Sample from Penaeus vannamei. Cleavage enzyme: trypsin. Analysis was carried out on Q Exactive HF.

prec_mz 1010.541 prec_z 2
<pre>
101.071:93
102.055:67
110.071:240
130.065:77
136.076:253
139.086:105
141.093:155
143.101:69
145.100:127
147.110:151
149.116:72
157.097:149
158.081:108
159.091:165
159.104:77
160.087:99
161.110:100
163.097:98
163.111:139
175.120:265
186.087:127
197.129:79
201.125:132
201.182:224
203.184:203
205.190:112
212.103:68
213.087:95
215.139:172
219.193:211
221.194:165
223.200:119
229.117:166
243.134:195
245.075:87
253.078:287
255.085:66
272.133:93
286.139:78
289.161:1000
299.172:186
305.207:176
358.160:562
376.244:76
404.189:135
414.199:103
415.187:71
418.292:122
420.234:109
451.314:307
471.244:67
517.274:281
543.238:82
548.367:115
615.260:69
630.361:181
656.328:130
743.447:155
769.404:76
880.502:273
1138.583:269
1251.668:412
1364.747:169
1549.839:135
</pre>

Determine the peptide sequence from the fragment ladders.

Neutral precursor mass: 2019.067 Da, from m/z 1010.541 at charge 2+.

The y series is read from the C-terminus and starts from water plus a proton (19.018):
y1 175.120: +156.102 = R
y2 289.161: +114.041 = N
y3 404.189: +115.028 = D
y4 517.274: +113.085 = L/I
y5 630.361: +113.087 = L/I
y6 743.447: +113.086 = L/I
y7 880.502: +137.055 = H
y9 1138.583: +258.081 = maybe E + E
y10 1251.668: +113.085 = L/I
y11 1364.747: +113.079 = L/I
y13 1549.839: +185.092 = a mass that would fit A + N, or G + Q
Difference between MH+ and the last y ion: 470.24 = an unassigned stretch

b series, read from the N-terminus, beginning at a proton (1.007):
b2 243.134: +242.127 = a mass that would fit E + L/I
b3 358.160: +115.026 = D
b4 471.244: +113.084 = L/I
b6 656.328: +185.084 = a mass that would fit A + N, or G + Q
b7 769.404: +113.076 = L/I

That gives <gap 242.127>DL<gap 185.084>LL<gap 258.081>HLLLDNR; these steps do not settle the rest. L is written for L/I.

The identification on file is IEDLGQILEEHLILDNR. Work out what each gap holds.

IE accounts for the 242.127 gap (calc. 242.127).
GQ accounts for the 185.084 gap (calc. 185.080).
EE accounts for the 258.081 gap (calc. 258.085).
The peptide's calculated mass is 2019.064 Da.

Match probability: 0.99
Ions assigned:
* 175.120 = y1 +R
* 289.161 = y2 +N
* 404.189 = y3 +D
* 517.274 = y4 +L
* 630.361 = y5 +I
* 743.447 = y6 +L
* 880.502 = y7 +H
* 1138.583 = y9 +EE
* 1251.668 = y10 +L
* 1364.747 = y11 +I
* 1549.839 = y13 +GQ
* 243.134 = b2 +IE
* 358.160 = b3 +D
* 471.244 = b4 +L
* 656.328 = b6 +GQ
* 769.404 = b7 +I
* 272.133 = y2-NH3
* 215.139 = a2
* 186.087 = int. GQ
* 201.125 = int. DL-CO
* 229.117 = int. DL
* 245.075 = int. ED
* 286.139 = int. DLG
* 299.172 = int. LGQ
* 414.199 = int. DLGQ
* 101.071 = immonium Q
* 102.055 = immonium E
* 110.071 = immonium H